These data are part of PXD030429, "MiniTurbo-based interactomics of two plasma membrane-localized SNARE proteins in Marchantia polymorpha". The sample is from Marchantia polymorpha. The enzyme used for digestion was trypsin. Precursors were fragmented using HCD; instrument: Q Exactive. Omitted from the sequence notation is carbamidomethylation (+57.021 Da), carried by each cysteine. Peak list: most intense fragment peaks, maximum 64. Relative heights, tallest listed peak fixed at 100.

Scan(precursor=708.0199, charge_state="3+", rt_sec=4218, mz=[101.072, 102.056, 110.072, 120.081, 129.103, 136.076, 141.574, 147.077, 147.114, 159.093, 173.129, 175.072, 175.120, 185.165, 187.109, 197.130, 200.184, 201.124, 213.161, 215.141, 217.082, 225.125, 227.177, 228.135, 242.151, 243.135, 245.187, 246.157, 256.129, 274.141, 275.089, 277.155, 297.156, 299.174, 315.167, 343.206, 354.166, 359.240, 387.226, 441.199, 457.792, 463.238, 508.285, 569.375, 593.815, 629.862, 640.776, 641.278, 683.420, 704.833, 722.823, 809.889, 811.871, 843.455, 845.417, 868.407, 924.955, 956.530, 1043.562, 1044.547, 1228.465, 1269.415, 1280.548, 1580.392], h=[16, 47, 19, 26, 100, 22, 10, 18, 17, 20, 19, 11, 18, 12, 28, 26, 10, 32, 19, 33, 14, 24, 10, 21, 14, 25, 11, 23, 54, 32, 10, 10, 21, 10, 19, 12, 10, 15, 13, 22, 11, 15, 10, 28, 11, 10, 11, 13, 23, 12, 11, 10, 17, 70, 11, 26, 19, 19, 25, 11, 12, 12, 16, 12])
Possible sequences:
1. SSVLLDVKPWDDETDM[Oxidation]KK | probable, 90%
Chemical formula: C92H148N22O33S
Error: +3.7 ppm
Backbone bonds with an ion: 7 of 17
Source protein: Translation elongation factor EF1B beta/delta subunit guanine nucleotide exchange domain-containing protein (MARPO_0064s0033, A0A2R6WR75)
Position in protein: 156-173
Species: Marchantia polymorpha
Observed mass: 2121.038 Da
Peak assignments:
imm. E	102.056
y1-18	129.103
a2	147.077
y1	147.114
imm. W	159.093
b2	175.072
b3-18	256.129
b3	274.141
b4	387.226
y10(2+)	640.776
y10(2+) 13C	641.278
y11(2+)	704.833
y13(2+)	811.871
y14(2+)	868.407
y15(2+)	924.955
y10	1280.548
Looks chimeric with: ELESICNPIIAR, 2+, precursor 707.87. Ions: y1 175.120, b2 243.135, y2 246.157, y3 359.240, y5 569.375, y6 683.420, y7 843.455, y8 956.530, y9 1043.562